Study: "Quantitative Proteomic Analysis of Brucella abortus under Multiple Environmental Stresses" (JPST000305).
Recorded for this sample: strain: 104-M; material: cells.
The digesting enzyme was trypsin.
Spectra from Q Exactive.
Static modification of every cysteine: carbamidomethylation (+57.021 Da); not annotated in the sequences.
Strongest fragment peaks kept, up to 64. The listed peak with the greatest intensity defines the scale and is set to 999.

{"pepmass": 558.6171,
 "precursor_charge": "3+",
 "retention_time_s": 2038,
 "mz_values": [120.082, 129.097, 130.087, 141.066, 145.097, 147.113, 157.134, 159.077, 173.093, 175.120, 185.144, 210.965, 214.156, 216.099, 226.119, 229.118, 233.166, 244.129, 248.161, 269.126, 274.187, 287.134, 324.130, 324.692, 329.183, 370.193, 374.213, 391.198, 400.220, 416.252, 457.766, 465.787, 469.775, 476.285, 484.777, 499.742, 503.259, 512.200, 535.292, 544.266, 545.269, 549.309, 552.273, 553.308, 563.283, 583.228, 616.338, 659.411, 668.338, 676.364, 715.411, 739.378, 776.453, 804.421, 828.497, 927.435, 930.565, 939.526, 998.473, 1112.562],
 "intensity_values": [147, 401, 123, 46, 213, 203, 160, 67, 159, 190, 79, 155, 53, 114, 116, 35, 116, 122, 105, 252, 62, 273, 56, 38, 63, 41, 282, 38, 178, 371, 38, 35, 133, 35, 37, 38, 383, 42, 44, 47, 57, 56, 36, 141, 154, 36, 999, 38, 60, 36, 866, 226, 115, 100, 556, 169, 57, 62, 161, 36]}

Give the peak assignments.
{"immonium F": 120.08, "y(1)-NH3": 130.09, "a(2)": 145.10, "y(1)": 147.11, "b(2)": 173.09, "y(2)": 248.16, "internal-ADH": 324.13, "y(7)++": 370.19, "internal-DKF": 391.20, "y(4)": 416.25, "y(10)++": 499.74, "y(5)-H2O": 535.29, "b(5)-H2O": 545.27, "b(11)-H2O++": 552.27, "y(5)": 553.31, "b(5)": 563.28, "y(6)": 668.34, "b(6)": 676.36, "y(7)": 739.38, "b(8)": 804.42, "y(9)": 927.44, "y(10)": 998.47}

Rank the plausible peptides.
{"TADKFIAGMADHPATK": "confident"}